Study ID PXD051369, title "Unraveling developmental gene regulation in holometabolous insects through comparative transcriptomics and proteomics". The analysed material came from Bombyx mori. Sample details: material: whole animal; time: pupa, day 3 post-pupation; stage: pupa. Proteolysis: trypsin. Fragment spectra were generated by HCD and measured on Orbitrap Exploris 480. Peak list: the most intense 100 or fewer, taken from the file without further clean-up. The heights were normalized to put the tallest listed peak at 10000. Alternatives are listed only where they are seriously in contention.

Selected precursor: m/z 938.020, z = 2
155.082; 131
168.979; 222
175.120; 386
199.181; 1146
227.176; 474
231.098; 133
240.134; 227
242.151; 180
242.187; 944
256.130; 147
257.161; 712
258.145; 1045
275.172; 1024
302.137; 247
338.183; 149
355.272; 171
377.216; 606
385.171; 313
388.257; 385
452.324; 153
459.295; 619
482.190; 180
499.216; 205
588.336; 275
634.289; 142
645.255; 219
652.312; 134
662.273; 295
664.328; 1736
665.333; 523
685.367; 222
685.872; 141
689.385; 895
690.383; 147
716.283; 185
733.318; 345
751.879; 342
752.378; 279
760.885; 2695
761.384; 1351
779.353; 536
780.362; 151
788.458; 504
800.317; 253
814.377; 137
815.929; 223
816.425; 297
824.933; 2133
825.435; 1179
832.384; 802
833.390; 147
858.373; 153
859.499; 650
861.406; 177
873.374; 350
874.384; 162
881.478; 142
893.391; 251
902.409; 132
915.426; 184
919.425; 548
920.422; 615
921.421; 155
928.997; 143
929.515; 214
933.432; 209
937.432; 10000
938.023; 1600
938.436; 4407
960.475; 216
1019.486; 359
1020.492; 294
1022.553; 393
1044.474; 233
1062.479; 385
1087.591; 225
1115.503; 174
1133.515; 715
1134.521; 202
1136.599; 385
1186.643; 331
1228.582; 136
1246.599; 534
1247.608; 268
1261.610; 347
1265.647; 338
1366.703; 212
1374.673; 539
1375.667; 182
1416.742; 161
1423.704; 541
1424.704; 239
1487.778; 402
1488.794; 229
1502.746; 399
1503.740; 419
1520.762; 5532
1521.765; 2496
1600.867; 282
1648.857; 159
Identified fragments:
* 275.17 = y2+
* 388.26 = y3+
* 459.30 = y4+
* 588.34 = y5+
* 689.39 = y6+
* 788.46 = y7+
* 859.50 = y8+
* 1022.55 = y9+
* 1136.60 = y10+
* 1265.65 = y11+
* 1423.70 = y13+
* 1520.76 = y14+
* 760.89 = y14++
* 1648.86 = y15+
* 824.93 = y15++
* 881.48 = y16++
* 227.18 = b2+
* 355.27 = b3+
* 452.32 = b4+
* 1087.59 = b10+
* 1186.64 = b11+
* 1416.74 = b13+
* 1487.78 = b14+
* 1600.87 = b15+
* 257.16 = y2-H2O+
* 258.15 = y2-NH3+
* 1502.75 = y14-H2O+
* 1503.74 = y14-NH3+
* 751.88 = y14-H2O++
* 815.93 = y15-H2O++
* 816.43 = y15-NH3++
* 199.18 = a2+
* 938.02 = precursor++
* 155.08 = PG internal
* 231.10 = TE internal
* 242.15 = IQ internal
* 242.19 = LK internal
* 256.13 = PGT internal
* 302.14 = TEA internal
* 385.17 = PGTE internal
* 499.22 = PGTEN internal
* 690.38 = y6+ isotope
* 752.38 = y14-H2O++ isotope
* 761.38 = y14++ isotope
* 825.44 = y15++ isotope
* 1424.70 = y13+ isotope
* 1521.77 = y14+ isotope
Rank 1: LLKPGTENYAVTEAIQK
Confidence in the match: 99%
Theoretical neutral mass: 1874.0149 Da; Explained intensity: 52%; Backbone bonds with an ion: 14 of 16; Species: Bombyx mori; Observed mass: 1874.025 Da